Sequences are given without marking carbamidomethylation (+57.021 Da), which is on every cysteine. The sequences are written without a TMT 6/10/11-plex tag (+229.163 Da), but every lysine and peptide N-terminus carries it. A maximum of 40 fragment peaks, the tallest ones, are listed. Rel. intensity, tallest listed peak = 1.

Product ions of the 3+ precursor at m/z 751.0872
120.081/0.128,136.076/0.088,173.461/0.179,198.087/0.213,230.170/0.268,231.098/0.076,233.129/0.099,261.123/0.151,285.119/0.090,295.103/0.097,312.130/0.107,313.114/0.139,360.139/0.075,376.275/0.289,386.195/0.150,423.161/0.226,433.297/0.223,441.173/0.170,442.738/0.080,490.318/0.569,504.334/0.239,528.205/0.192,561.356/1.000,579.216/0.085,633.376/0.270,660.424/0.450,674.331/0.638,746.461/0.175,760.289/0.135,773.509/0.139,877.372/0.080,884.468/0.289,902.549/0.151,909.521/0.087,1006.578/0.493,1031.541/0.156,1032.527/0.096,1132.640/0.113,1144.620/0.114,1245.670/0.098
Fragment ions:
- b5, 674.331
- y7, 1006.578
- y1, 376.275
- b7, 884.468
- y4, 633.376
- intact tag, 230.170
- y3, 504.334
- y2, 433.297
- y5, 746.461
- b8, 1031.541
- immonium F, 120.081
- b9, 1144.620
- b10, 1245.670
- immonium Y, 136.076
- y6, 909.521
Call: GDSGQPLFLTPYIEAGK
Estimated probability: 0.99
Not ruled out: none
PTMs: only the fixed ones | Error: +4.3 ppm | Bond coverage: 11 of 16 | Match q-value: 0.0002 | Taxon: Homo sapiens | Neutral mass: 2250.240 Da | Order taken from the database: G1-Q5, P6-L7

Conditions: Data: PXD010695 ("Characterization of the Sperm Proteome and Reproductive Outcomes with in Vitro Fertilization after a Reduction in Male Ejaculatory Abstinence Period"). The specimen is from Homo sapiens. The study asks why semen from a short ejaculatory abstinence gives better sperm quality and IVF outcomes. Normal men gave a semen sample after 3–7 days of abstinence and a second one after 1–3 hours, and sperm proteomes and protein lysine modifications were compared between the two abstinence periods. Recorded for this sample: material: sperm from semen; clinical group: normal. The peptides result from digestion with trypsin. MS instrument: Orbitrap Fusion | fragmentation: HCD.